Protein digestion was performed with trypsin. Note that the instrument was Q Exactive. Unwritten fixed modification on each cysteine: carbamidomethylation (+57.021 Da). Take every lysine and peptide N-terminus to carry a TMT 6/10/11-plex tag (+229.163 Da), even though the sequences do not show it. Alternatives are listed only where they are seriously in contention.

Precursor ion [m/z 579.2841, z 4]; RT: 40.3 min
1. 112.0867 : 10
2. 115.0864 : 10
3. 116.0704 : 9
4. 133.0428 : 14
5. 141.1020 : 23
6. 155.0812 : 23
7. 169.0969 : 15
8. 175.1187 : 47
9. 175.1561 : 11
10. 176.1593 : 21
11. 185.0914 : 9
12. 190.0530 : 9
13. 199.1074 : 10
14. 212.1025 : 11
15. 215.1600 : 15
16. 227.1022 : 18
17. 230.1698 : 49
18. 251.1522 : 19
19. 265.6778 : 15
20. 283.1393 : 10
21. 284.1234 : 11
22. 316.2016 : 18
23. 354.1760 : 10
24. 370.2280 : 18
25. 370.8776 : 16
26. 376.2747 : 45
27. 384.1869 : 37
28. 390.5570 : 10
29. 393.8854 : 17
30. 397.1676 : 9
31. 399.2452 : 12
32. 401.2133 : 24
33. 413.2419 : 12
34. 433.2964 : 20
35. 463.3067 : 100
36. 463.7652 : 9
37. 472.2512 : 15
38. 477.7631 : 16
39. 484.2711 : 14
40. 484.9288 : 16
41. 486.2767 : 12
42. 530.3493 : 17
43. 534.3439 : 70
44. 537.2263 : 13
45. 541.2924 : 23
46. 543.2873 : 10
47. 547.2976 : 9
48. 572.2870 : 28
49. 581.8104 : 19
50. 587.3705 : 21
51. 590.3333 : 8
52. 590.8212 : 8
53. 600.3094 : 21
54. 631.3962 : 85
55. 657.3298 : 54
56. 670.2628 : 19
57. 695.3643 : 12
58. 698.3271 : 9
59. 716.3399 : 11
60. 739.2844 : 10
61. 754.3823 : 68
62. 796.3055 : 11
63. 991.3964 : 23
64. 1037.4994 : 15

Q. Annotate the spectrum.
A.
* 175.12 = y1 +R
* 401.21 = y3 +PE
* 472.25 = y4 +A
* 543.29 = y5 +A
* 600.31 = y6 +G
* 657.33 = y7 +G
* 754.38 = y8 +P
* 1037.50 = y11 +PGE
* 251.15 = b2^2 +RD
* 413.24 = b6^2
* 477.76 = b7^2 +E
* 370.88 = b8^3 +R
* 384.19 = y3-17
* 484.27 = b2-17
* 541.29 = b3-17
* 695.36 = b5-17
* 547.30 = b8-17^2
* 212.10 = int(GPG)
* 283.14 = int(PGGA)
* 284.12 = int(PGE)
* 354.18 = int(PGGAA)
* 112.09 = R-17 immonium
* 230.17 = intact tag

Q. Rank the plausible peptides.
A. RDGPGLERS(ph)PGEPGGAAPER, probability 99%

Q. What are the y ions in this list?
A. y1, y3, y4, y5, y6, y7, y8 and y11.